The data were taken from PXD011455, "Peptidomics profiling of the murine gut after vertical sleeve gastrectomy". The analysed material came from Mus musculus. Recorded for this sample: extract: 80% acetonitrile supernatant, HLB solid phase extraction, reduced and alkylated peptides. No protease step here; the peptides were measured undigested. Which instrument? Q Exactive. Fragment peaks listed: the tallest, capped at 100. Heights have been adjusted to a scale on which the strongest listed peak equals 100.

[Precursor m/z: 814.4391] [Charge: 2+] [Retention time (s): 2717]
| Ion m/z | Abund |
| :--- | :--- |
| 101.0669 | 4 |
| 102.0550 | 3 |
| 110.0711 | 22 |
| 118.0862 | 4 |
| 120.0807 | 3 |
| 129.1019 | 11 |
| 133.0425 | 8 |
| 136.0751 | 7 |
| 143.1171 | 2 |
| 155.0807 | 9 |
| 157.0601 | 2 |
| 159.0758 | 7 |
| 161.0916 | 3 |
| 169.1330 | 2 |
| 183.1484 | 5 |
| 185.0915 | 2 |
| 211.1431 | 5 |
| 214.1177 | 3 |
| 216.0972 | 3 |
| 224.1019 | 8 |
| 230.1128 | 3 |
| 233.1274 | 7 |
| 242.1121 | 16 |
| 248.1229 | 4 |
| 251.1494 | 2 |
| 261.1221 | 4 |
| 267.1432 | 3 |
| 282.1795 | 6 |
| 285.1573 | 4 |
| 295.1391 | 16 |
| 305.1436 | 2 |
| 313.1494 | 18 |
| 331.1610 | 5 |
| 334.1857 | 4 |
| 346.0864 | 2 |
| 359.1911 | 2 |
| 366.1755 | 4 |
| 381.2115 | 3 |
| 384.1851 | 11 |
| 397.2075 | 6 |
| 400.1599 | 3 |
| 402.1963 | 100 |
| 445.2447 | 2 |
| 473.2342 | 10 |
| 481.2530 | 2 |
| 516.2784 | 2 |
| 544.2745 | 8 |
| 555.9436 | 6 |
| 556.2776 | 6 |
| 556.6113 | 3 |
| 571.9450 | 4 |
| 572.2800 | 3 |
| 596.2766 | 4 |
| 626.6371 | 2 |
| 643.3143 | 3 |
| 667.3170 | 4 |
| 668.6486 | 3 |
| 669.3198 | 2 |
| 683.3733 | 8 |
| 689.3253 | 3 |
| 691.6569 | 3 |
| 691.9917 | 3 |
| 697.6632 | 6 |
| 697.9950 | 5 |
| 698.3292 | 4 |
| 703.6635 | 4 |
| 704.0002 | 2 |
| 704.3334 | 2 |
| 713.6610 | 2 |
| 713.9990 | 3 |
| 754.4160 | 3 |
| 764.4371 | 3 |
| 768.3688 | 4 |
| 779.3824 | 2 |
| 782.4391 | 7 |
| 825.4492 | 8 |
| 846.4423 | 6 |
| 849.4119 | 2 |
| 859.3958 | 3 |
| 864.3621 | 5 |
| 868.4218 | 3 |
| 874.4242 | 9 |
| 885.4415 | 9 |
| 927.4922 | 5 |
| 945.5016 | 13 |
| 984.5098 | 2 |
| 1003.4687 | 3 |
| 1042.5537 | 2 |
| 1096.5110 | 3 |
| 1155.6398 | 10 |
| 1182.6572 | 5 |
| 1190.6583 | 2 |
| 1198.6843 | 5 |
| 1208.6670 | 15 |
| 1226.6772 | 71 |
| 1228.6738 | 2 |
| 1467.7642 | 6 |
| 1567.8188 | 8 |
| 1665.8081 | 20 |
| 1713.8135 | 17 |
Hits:
1. AKTTPPSVYPLAPGSAA | very strong, 99%
Molecular formula: C74H118N18O23
Precursor mass error: +1.2 ppm
Share of listed intensity explained: 57%
Stretches of unproven order: A1-S7
Marked peaks: 136.08 (imm(Y)); 155.08 (int. PG); 159.08 (int. SA); 161.09 (y2); 183.15 (int. PL-CO); 185.09 (int. PS); 211.14 (int. PL); 216.10 (int. GSA); 224.10 (int. PGS-H2O); 230.11 (y3-H2O); 233.13 (int. YP-CO); 242.11 (int. PGS); 248.12 (y3); 261.12 (int. YP); 282.18 (int. PLA); 305.14 (y4); 313.15 (int. APGS); 381.21 (int. PPSV); 384.19 (y5-H2O); 397.21 (int. TTPP); 402.20 (y5); 445.24 (int. YPLA); 473.23 (y6); 544.27 (int. PPSVY); 683.37 (b7); 764.44 (b8-H2O); 782.44 (b8); 846.44 (y9); 927.49 (b9-H2O); 945.50 (b9); 1042.55 (b10); 1155.64 (b11); 1198.68 (a12); 1208.67 (b12-H2O); 1226.68 (b12); 1467.76 (b15)